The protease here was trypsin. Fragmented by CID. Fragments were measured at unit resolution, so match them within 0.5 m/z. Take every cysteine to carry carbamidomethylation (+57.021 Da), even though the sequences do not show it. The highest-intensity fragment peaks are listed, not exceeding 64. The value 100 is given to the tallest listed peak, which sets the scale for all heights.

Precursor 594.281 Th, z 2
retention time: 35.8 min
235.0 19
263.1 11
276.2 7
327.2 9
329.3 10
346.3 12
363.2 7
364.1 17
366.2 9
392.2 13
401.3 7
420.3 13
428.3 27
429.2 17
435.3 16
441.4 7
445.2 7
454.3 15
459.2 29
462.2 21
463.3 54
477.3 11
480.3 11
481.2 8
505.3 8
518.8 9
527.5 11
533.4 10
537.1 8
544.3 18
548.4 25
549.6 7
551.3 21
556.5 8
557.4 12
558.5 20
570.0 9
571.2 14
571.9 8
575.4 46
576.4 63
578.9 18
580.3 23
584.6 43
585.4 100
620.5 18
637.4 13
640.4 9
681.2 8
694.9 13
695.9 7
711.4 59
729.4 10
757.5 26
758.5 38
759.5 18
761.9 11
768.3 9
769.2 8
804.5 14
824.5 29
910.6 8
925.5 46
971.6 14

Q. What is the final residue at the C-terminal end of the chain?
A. Lysine, symbol K.

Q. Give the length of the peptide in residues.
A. The peptide has 10 residues.

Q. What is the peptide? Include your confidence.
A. DFTLYQGDTK
Est. probability: 99%

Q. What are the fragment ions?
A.
ion	m/z
prec-H2O++	585.4
y6	711.4
y8++	463.3
y8	925.5
y7	824.5
b4-H2O	459.2
y5	548.4
b3	364.1
y4	420.3
b3-H2O or y3-NH3	346.3
b2	263.1
b4	477.3
b6	768.3
b5	640.4
y9++	537.1
y5 13C	549.6
y3	363.2